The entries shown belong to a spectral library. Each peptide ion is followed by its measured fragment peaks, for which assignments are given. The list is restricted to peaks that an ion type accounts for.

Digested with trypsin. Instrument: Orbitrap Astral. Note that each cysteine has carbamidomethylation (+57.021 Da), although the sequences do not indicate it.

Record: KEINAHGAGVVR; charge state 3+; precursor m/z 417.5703
695.3949: 29 y7
561.8033: 29 y11 2+
558.3357: 100 y6
539.2831: 29 b5-NH3
501.3136: 17 y5
430.2778: 23 y4
411.8947: 18 precursor-NH3 3+
348.2004: 48 y7 2+
338.6740: 18 b6-NH3 2+
241.1180: 20 b2-NH3
175.1189: 34 y1
110.0712: 93 imm(H)
Match confidence: near certain, 99%

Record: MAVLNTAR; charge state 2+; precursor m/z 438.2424
744.4349: 76 y7
673.3972: 85 y6
574.3293: 100 y5
461.2462: 44 y4
203.0844: 62 b2
175.0895: 56 a2
Match confidence: near certain, 99%